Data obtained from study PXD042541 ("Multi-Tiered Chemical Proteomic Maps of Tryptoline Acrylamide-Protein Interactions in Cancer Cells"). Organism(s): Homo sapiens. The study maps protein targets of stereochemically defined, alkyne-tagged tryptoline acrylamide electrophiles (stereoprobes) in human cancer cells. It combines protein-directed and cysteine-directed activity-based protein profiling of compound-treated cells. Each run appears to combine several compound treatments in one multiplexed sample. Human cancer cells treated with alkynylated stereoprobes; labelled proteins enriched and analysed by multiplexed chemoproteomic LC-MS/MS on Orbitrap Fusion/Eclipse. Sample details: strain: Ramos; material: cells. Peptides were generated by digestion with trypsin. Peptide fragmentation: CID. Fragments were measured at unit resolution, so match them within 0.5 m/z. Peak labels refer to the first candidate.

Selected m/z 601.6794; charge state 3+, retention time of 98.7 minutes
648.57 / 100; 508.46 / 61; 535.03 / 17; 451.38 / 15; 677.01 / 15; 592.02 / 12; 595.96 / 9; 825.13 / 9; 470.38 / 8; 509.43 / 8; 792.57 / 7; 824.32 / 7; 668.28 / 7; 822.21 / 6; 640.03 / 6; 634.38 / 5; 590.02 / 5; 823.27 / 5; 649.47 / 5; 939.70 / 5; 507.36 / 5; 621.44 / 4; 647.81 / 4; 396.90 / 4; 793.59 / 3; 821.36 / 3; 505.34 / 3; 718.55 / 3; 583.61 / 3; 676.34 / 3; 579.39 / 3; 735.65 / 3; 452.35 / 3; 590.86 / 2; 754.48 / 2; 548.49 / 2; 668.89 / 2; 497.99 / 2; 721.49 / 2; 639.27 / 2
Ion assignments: 451.38 [y1 +K(tmtpro)] | 508.46 [y2 +G] | 621.44 [y3 +L] | 735.65 [y4 +N] | 505.34 [b2 +(tmtpro)-SL] | 721.49 [b4 +SE] | 792.57 [b5 +A] | 939.70 [b6 +F] | 470.38 [b6++] | 535.03 [b7++ +E] | 592.02 [b8++ +N] | 648.57 [b9++ +L] | 677.01 [b10++ +G] | 718.55 [y4-NH3] | 595.96 [precursor-H2O+++] | 452.35 [y1 M+1] | 509.43 [y2 M+1] | 793.59 [b5 M+1]
Peptide: (tmtpro)-SLSEAFENLGK(tmtpro)
Match confidence: 99%
Next best: none found
Elemental formula: C68[13C]14H133N15[15N]4O25
Calculated mass: 1802.0071 Da
Share of listed intensity explained: 75%
Bond coverage: 8 of 10
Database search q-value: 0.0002
Neutral mass: 1802.016 Da
Order not fixed by the main ion series: S1-L2, S3-E4